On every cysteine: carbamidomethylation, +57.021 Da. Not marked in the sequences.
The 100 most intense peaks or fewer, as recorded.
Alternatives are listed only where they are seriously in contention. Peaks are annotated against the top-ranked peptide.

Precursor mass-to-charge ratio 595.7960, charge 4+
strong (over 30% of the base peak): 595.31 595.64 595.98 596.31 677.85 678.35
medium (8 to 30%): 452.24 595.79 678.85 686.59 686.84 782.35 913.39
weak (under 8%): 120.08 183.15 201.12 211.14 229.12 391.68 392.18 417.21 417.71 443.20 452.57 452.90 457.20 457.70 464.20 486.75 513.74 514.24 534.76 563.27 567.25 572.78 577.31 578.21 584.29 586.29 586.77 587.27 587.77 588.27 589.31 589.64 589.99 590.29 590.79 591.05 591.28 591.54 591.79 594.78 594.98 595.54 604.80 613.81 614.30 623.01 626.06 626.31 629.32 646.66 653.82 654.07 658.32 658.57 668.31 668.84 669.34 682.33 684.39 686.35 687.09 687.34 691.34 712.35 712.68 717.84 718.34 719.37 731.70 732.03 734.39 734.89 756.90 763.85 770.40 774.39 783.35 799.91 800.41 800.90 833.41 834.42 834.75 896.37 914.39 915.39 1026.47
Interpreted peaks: y10++ (572.78); y11++ +L (629.32); y12++ +P (677.85); y12+++ (452.24); y13++ +I (734.39); y14++ +M (799.91); y17+++ +PQN (646.66); b4 (443.20); b6 +PQ (668.31); b7 +N (782.35); b8 +M (913.39); b9 +I (1026.47); y12-H2O++ (668.84); b8-NH3 (896.37); precursor-NH3++++ (591.54); internal-IP-CO (183.15); internal-SL (201.12); internal-IP (211.14); y12+++ isotope (452.57); y12+++ 2nd isotope (452.90); precursor-NH3++++ isotope (591.79); y12-H2O++ isotope (669.34); y12++ isotope (678.35); y12++ 2nd isotope (678.85); y13++ isotope (734.89); b7 isotope (783.35); y14++ isotope (800.41); b8 isotope (914.39); b8 2nd isotope (915.39)
Peptide: DPVMPQNMIPLEDSNSHSLKK
Confidence in the match: good, 90%
Calculated mass: 2379.1563 Da
Error: -0.6 ppm
Backbone bonds with an ion: 7 of 20
Measured neutral mass: 2379.155 Da

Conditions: Sample conditions: run type: standard. Fragmented using HCD. Source: synthetic peptides.